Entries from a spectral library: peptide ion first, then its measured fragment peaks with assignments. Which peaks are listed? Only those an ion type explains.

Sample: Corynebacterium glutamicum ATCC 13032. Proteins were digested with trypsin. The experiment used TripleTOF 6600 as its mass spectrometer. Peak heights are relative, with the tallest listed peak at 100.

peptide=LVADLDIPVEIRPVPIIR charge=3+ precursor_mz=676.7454
169.134	19	int PV-CO
175.120	41	y1
185.166	100	a2
187.070	13	int AD
197.127	12	int PV
213.160	41	b2
286.139	10	int VAD
300.157	15	int ADL
326.174	22	int DIP
344.145	22	int DLD
415.183	19	int ADLD
481.313	10	y4-NH3
498.337	16	y4
595.353	8	int PVEIR
694.461	56	y6
833.543	13	y7-NH3
873.012	8	y15²⁺
946.625	21	y8-NH3
963.643	20	y8
1075.666	25	y9-NH3
1174.736	16	y10-NH3
1271.798	44	y11-NH3
1288.822	42	y11
1401.909	55	y12
1516.920	11	y13
1816.071	19	y16
Match confidence: confident, 99%

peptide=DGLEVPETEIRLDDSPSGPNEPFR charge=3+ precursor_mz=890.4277
171.114	11	int GL
173.056	17	b2
175.121	16	y1
199.108	19	int PE-CO
227.103	33	int PE
231.099	8	int ET
243.138	16	int LE
258.146	36	a3
268.131	9	b3-H2O
286.142	55	b3
305.163	7	y2-NH3
328.153	12	int PET
402.217	18	y3-NH3
415.186	23	b4
419.240	47	y3
457.197	18	int PETE
570.283	8	int PETEI
726.384	14	int PETEIR
759.382	13	y6
816.406	11	y7
903.440	11	y8
1000.492	29	y9
1069.516	66	y10-H2O
1087.512	100	y10
1202.557	24	y11
1317.576	20	y12
1430.664	20	y13
1569.749	10	y14-NH3
1699.827	16	y15
1929.927	13	y17
2156.029	52	y19
Match confidence: confident, 99%